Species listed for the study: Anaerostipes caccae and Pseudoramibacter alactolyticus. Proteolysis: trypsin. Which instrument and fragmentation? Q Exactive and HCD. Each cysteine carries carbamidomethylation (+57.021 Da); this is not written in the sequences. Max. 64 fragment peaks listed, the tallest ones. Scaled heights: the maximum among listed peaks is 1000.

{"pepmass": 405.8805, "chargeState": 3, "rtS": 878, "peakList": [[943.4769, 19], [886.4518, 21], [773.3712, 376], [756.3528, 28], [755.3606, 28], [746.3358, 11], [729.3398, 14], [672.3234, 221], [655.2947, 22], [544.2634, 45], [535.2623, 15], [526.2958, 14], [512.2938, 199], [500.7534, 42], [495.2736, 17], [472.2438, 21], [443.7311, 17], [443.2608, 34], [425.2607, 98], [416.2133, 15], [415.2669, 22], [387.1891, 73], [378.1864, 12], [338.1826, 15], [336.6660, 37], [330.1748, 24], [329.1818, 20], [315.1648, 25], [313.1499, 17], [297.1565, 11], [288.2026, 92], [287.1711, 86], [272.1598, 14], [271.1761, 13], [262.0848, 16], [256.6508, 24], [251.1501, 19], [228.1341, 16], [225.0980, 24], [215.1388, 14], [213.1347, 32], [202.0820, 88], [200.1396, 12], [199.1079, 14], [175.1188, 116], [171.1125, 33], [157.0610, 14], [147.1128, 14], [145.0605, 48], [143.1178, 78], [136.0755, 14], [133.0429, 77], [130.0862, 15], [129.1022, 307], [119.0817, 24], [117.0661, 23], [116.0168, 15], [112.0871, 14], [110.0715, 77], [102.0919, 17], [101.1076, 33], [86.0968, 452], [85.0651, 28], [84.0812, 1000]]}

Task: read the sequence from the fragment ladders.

For precursor m/z 405.8805 and charge 3+: neutral mass 1214.620 Da.

The y-ion series, read from the C-terminus, with a start of 19.018 (water plus a proton):
y1 175.1188: +156.1010 = R
y2 288.2026: +113.0838 = L/I
y3 425.2607: +137.0581 = H
y4 512.2938: +87.0331 = S
y5 672.3234: +160.0296 = C(+57.02)
y6 773.3712: +101.0478 = T
y7 886.4518: +113.0806 = L/I
y8 943.4769: +57.0251 = G
From the end of the y ladder to the whole peptide (MH+): 272.15 = a stretch that the mass alone does not identify

The b-ion series, read from the N-terminus, with a start of 1.007 (one proton):
b? 330.1748: +329.1675 = a stretch that the mass alone does not identify
b? 443.2608: +113.0860 = L/I

Putting the steps together: <gap 272.15>GLTCSHLR. This is not a full sequence. L stands for leucine or isoleucine, which have the same mass.

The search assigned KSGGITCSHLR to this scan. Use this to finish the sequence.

KSG accounts for the 272.15 gap (calc. 272.148).
Whole peptide: calculated 1214.619 Da, measured 1214.620.

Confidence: high
Ion assignments:
y1 175.12
y2 288.20
y3 425.26
y3++ 213.13
y4 512.29
y4++ 256.65
y5 672.32
y5++ 336.67
y6 773.37
y6++ 387.19
y7 886.45
y7++ 443.73
y8 943.48
y8++ 472.24
y8+++ 315.16
y9++ 500.75
y10++ 544.26
b4 330.17
b5 443.26
y2-NH3 271.18
y5-NH3 655.29
y6-H2O 755.36
y6-H2O++ 378.19
y10-H2O++ 535.26
b2-NH3 199.11
b4-NH3 313.15
b6-H2O 526.30
a1 101.11
a5 415.27
SG-CO internal 117.07
GI-CO internal 143.12
SG internal 145.06
GI internal 171.11
SGG internal 202.08
IT internal 215.14
SH internal 225.10
GGI internal 228.13
HL internal 251.15
TC internal 262.08
GIT internal 272.16
GGIT internal 329.18
SHL internal 338.18
immonium K-NH3 84.08
immonium L/I 86.10
immonium H 110.07
immonium R-NH3 112.09
immonium C(cam) 133.04